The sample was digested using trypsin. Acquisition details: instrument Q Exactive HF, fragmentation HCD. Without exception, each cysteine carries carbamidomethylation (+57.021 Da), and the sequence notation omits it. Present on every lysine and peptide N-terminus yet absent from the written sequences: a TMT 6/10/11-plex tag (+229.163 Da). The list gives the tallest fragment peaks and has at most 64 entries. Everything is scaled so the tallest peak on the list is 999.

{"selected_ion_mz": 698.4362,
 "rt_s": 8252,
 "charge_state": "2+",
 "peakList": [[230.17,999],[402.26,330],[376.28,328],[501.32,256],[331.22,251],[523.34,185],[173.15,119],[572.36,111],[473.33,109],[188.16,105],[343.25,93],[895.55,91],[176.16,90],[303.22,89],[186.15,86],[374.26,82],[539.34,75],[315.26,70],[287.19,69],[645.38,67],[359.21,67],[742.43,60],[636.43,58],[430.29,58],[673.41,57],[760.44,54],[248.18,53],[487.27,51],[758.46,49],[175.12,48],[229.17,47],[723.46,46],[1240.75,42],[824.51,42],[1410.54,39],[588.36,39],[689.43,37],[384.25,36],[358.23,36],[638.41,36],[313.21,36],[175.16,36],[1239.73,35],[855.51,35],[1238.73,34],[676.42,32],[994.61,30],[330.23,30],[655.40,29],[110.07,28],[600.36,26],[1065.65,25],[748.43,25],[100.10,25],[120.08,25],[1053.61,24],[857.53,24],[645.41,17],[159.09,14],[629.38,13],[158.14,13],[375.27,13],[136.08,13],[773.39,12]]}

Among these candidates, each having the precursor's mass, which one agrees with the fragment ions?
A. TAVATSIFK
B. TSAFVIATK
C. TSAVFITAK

A
Counting the matched b and y ions gives 14 for A, 3 for B and 4 for C.

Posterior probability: 0.99
Assignments: y1 at 376.28, y2 at 523.34, y3 at 636.43, y4 at 723.46, y5 at 824.51, y6 at 895.55, y7 at 994.61, y8 at 1065.65, b1 at 331.22, b2 at 402.26, b3 at 501.32, b4 at 572.36, b5 at 673.41, b6 at 760.44, b2-18 at 384.25, b5-18 at 655.40, b6-18 at 742.43, b7-18 at 855.51, a1 at 303.22, a2 at 374.26, a3 at 473.33, a5 at 645.41, parent-18^2 at 689.43, imm. F at 120.08, whole tag at 230.17